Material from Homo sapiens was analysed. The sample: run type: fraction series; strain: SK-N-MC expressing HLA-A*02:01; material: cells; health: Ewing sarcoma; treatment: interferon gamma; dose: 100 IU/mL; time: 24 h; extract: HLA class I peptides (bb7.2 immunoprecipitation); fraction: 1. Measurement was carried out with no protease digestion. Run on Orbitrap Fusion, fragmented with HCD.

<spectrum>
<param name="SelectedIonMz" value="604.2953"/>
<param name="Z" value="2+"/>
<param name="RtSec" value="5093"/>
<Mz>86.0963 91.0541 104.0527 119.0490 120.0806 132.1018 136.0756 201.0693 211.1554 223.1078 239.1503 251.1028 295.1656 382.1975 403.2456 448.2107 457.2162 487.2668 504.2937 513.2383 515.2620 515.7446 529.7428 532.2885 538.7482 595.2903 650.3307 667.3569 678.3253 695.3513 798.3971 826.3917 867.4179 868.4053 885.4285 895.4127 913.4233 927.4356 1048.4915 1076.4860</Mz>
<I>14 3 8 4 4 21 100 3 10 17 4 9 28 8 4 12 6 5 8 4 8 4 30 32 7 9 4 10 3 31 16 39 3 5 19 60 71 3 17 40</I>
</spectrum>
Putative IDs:
  RVFEYMSYL	very strong
Mods: none | Chemical formula: C57H82N12O15S | Theoretical neutral mass: 1206.5743 Da | Share of listed intensity explained: 94% | Backbone bonds with an ion: 6 of 8 | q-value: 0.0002 | From protein: Zinc finger protein 581 (ZNF581, Q9P0T4) | Measured neutral mass: 1206.576 Da
Peak annotations: 86.0963: Imm-L/I; 104.0527: Imm-M; 120.0806: Imm-F; 132.1018: y1; 136.0756: Imm-Y; 223.1078: internal SY-CO; 239.1503: b2-NH3; 251.1028: internal SY; 295.1656: y2; 382.1975: y3; 403.2456: b3; 448.2107: b7-H2O(2+); 457.2162: b7(2+); 504.2937: a4; 513.2383: y4; 515.2620: b4-NH3; 529.7428: b8-H2O(2+); 532.2885: b4; 538.7482: b8(2+); 595.2903: precursor-H2O(2+); 667.3569: a5; 678.3253: b5-NH3; 695.3513: b5; 798.3971: a6; 826.3917: b6; 885.4285: a7; 895.4127: b7-H2O; 913.4233: b7; 1048.4915: a8; 1076.4860: b8